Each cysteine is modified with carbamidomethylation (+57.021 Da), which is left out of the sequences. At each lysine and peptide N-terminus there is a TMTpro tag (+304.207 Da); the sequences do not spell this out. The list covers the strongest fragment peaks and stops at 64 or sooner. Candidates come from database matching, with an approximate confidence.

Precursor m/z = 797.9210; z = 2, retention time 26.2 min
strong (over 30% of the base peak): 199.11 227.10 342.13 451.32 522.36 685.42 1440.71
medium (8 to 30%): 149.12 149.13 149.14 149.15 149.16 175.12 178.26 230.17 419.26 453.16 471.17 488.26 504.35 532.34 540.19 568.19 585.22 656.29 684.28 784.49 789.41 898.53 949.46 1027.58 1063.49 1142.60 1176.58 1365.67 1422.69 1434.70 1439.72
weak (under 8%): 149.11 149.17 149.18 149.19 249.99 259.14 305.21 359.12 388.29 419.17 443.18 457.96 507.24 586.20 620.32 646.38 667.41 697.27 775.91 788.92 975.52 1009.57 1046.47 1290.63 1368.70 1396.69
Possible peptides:
1. NINGGNTLACTR, probability 99%
Formula: C58[13C]7H112N20[15N]2O22S
Monoisotopic mass: 1593.8218 Da
Precursor mass error: +3.6 ppm
Matched intensity: 16%
Source protein: Succinate dehydrogenase [ubiquinone] iron-sulfur subunit, mitochondrial (Sdhb, Q9CQA3)
Location: 106-117
Taxon: Mus musculus
Measured neutral mass: 1593.827 Da
Specificity: one end was not made by the enzyme
Explained peaks:
175.12	y1
259.14	y2-17
305.21	whole tag
419.17	y3-17
419.26	b1
504.35	a2
507.24	y4
532.34	b2
620.32	y5
646.38	b3
788.92	prec-18(2+)
789.41	prec-17(2+)
949.46	y9
975.52	b7
1046.47	y10-17
1063.49	y10
1176.58	y11

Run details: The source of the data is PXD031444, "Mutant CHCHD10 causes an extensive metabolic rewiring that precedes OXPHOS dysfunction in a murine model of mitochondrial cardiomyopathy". Biological source: Mus musculus. The sample: material: heart. The enzyme used for digestion was trypsin. These are HCD spectra acquired on Orbitrap Fusion Lumos.